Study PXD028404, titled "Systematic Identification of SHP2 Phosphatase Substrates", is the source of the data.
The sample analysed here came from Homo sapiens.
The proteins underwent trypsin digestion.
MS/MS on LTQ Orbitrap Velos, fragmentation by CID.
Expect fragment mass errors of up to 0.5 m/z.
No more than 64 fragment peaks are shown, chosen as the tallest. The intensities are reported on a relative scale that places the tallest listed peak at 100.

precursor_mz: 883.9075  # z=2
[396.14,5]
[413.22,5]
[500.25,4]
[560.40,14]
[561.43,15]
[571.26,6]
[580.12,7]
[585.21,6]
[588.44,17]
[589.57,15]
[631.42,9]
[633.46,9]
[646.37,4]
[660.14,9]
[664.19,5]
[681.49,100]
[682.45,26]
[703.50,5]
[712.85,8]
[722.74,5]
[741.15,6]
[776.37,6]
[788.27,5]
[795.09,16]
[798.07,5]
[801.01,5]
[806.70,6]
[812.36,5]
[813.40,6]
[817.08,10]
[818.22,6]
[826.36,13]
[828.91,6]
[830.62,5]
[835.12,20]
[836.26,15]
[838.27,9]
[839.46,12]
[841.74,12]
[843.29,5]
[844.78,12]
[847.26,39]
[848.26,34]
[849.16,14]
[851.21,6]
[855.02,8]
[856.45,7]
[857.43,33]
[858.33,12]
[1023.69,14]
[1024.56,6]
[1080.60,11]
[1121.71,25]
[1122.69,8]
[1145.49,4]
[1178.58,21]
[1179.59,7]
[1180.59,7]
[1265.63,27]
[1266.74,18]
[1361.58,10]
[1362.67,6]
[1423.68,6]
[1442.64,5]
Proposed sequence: EDVSASGPS[Phospho]PEATQLAK, probable, 90%
Modifications: phosphorylation on S9
Chemical formula: C70H116N19O32P
Explained intensity: 35%
Bond coverage: 7 of 16
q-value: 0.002
Protein: Msx2-interacting protein (SPEN, Q96T58)
Protein's organism: Homo sapiens
Order not fixed by the main ion series: E1-V3, S4-A5, P8-S9, P10-E11, T13-K17
Marked peaks:
[396.14,5] (?)
[413.22,5] (b4-H2O)
[500.25,4] (?)
[560.40,14] (y5)
[561.43,15] (y10^2 or a6)
[571.26,6] (b6-H2O)
[580.12,7] (?)
[585.21,6] (?)
[588.44,17] (?)
[589.57,15] (?)
[631.42,9] (y6)
[633.46,9] (y12^2)
[646.37,4] (b7)
[660.14,9] (?)
[664.19,5] (?)
[681.49,100] (?)
[682.45,26] (?)
[703.50,5] (?)
[712.85,8] (?)
[722.74,5] (?)
[741.15,6] (?)
[776.37,6] (?)
[788.27,5] (?)
[795.09,16] (?)
[798.07,5] (?)
[801.01,5] (?)
[806.70,6] (?)
[812.36,5] (b9-H3PO4)
[813.40,6] (?)
[817.08,10] (?)
[818.22,6] (?)
[826.36,13] (?)
[828.91,6] (?)
[830.62,5] (?)
[835.12,20] (precursor-H3PO4^2)
[836.26,15] (?)
[838.27,9] (?)
[839.46,12] (y8-H2O)
[841.74,12] (?)
[843.29,5] (?)
[844.78,12] (?)
[847.26,39] (?)
[848.26,34] (?)
[849.16,14] (?)
[851.21,6] (?)
[855.02,8] (?)
[856.45,7] (?)
[857.43,33] (y8)
[858.33,12] (y8 13C)
[1023.69,14] (y10-H3PO4)
[1024.56,6] (?)
[1080.60,11] (y11-H3PO4)
[1121.71,25] (y10)
[1122.69,8] (y10 13C)
[1145.49,4] (?)
[1178.58,21] (y11)
[1179.59,7] (?)
[1180.59,7] (?)
[1265.63,27] (y12)
[1266.74,18] (y12 13C)
[1361.58,10] (?)
[1362.67,6] (?)
[1423.68,6] (y14)
[1442.64,5] (?)